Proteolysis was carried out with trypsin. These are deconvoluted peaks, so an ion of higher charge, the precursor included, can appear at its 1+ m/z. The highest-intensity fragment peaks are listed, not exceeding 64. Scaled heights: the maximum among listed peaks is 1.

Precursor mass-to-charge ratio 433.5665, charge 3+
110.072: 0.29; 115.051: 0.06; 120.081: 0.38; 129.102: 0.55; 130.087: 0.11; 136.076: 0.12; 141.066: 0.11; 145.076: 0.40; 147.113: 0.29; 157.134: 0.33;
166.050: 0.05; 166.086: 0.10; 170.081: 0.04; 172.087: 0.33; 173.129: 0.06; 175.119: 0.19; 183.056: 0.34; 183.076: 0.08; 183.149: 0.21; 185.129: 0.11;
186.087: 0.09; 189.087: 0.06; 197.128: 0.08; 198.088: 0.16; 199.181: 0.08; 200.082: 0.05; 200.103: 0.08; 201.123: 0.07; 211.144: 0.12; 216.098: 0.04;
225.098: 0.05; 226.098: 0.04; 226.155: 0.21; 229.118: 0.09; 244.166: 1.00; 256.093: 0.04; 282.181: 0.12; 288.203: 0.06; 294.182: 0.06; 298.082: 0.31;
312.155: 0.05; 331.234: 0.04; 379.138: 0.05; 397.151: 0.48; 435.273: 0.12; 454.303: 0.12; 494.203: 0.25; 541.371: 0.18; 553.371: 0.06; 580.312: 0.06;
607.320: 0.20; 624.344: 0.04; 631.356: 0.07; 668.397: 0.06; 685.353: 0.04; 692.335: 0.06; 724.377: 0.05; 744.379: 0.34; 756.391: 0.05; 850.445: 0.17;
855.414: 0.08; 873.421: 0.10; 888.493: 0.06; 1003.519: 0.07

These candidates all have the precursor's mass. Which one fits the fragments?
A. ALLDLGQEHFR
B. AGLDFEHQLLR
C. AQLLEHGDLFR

The answer is AQLLEHGDLFR, option C.

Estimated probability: 99%
Fragment matches:
m/z 110.07: immonium H
m/z 120.08: immonium F
m/z 175.12: y1
m/z 183.08: b2-NH3
m/z 200.10: b2
m/z 435.27: y3
m/z 607.32: y5
m/z 744.38: y6
m/z 855.41: y7-H2O
m/z 873.42: y7